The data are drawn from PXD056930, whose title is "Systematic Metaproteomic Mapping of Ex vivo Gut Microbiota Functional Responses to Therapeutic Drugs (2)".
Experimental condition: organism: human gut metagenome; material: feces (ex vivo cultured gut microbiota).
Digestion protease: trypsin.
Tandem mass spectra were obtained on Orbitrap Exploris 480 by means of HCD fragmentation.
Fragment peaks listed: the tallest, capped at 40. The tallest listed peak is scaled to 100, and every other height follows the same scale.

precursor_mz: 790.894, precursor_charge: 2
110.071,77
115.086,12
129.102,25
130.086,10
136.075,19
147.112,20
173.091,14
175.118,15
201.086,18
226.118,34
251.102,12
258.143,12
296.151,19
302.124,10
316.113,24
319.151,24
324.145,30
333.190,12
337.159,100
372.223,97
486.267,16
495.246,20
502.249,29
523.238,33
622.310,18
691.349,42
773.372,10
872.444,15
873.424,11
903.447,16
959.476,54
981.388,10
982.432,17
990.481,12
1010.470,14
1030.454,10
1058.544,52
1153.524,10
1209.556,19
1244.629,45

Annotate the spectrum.
y1 at 147.112, y3 at 372.223, y4 at 486.267, y8 at 872.444, y9 at 959.476, y10 at 1058.544, y11 at 1244.629, y12^2+ at 691.349, b3 at 337.159, b4 at 523.238, b5 at 622.310, b9 at 982.432, b11 at 1209.556, y1-H2O at 129.102, y1-NH3 at 130.086, y2-NH3 at 258.143, b3-H2O at 319.151, a4 at 495.246, internal PQ at 226.118, internal HW-CO at 296.151, internal HW at 324.145, immonium H at 110.071

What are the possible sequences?
AQHWVSSGELNPQK, probability 0.99